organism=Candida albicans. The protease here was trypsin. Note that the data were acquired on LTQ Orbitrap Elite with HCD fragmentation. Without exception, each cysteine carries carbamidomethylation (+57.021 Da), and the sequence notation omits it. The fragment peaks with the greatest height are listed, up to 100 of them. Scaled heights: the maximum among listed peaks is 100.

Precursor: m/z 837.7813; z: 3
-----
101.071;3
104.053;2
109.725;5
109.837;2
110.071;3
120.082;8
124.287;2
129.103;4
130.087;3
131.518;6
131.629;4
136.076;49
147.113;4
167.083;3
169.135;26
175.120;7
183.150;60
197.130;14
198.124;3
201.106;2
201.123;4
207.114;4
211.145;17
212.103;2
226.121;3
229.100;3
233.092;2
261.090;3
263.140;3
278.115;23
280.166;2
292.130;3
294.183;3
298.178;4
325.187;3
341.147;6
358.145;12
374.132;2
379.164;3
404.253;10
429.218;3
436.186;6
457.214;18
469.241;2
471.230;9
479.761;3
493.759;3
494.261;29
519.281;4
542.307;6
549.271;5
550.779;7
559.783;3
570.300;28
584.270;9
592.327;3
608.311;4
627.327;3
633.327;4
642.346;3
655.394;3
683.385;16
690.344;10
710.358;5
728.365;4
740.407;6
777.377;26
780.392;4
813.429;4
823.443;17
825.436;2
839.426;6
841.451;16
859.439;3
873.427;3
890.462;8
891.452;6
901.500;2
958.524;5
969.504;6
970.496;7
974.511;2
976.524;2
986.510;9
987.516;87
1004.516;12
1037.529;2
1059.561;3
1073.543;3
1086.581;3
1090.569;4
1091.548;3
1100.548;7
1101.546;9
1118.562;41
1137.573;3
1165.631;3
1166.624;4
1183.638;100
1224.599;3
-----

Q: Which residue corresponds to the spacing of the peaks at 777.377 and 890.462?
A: Subtraction gives 113.085, which matches the residue mass of leucine or isoleucine (L/I) (113.084).

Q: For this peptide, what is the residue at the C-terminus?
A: K (lysine).

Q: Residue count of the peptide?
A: Its length is 24 residues.

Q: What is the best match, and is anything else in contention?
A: LPMEVIGTYNPIPVPLSGNDSGLK
Assignment confidence: 0.98

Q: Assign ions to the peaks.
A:
* 104.05 = imm. M
* 129.10 = y1-H2O
* 130.09 = y1-NH3
* 136.08 = imm. Y
* 147.11 = y1
* 169.14 = internal-PV-CO
* 183.15 = a2
* 197.13 = internal-PV
* 201.11 = internal-PM-CO
* 201.12 = internal-LS
* 211.15 = b2
* 212.10 = internal-NP
* 229.10 = internal-PM
* 261.09 = internal-ME
* 278.12 = internal-YN
* 280.17 = internal-PLS-H2O
* 294.18 = internal-PVP
* 298.18 = internal-PLS
* 325.19 = internal-NPI
* 358.15 = internal-PME
* 374.13 = internal-SGND
* 379.16 = internal-TYN
* 404.25 = y4
* 436.19 = internal-GTYN
* 457.21 = internal-PMEV
* 469.24 = internal-PLSGN
* 471.23 = b4
* 494.26 = y10++
* 519.28 = y5
* 542.31 = a5
* 570.30 = b5
* 584.27 = internal-PLSGND
* 592.33 = y12++
* 633.33 = y6
* 683.39 = b6
* 690.34 = y7
* 740.41 = b7
* 777.38 = y8
* 823.44 = b8-H2O
* 841.45 = b8
* 890.46 = y9
* 969.50 = y10-H2O
* 970.50 = y10-NH3
* 976.52 = a9
* 986.51 = b9-H2O
* 987.52 = y10
* 1004.52 = b9
* 1086.58 = y11
* 1090.57 = a10
* 1100.55 = b10-H2O
* 1101.55 = b10-H2O isotope
* 1118.56 = b10
* 1165.63 = y12-H2O
* 1166.62 = y12-H2O isotope
* 1183.64 = y12

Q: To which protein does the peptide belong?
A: Mitochondrial 37S ribosomal protein MRPS16 (CAALFM_C701020CA, A0A1D8PQR2), residues 78 to 101.

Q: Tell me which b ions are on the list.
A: b2, b4, b5, b6, b7, b8, b9 and b10.

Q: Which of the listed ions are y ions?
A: y1, y4, y5, y6, y7, y8, y9, y10, y11 and y12.